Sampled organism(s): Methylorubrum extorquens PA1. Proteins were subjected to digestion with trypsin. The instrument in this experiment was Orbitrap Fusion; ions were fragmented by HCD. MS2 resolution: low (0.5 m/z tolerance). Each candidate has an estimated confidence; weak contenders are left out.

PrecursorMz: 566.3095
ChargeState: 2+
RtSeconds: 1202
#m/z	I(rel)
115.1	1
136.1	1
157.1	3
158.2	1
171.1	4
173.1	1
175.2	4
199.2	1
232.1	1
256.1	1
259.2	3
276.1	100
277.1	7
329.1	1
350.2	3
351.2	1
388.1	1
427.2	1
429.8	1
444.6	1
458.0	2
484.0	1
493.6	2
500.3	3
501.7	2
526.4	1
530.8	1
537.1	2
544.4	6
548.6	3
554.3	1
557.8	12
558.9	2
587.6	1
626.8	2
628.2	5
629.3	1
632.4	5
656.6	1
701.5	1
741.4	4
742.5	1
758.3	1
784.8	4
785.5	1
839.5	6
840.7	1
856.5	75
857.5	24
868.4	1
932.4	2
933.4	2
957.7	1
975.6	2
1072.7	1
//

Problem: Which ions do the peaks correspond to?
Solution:
ion	m/z
y1	175.2
y2	276.1
y6	632.4
y9	975.6
b4	500.3
b6	628.2
b7	741.4
b8	856.5
y1-H2O	157.1
y2-NH3	259.2
y5-NH3	544.4
b8-NH3	839.5
b6 isotope	629.3
b7 isotope	742.5
b8 isotope	857.5

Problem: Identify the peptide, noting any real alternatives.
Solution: RLTEAGIDTR [near certain]

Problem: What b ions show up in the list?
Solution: b4, b6, b7 and b8.

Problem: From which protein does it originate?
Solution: Isoleucine--tRNA ligase (ileS, A0AAX3WNY5), residues 374 to 383.

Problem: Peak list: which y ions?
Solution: y1, y2, y6 and y9.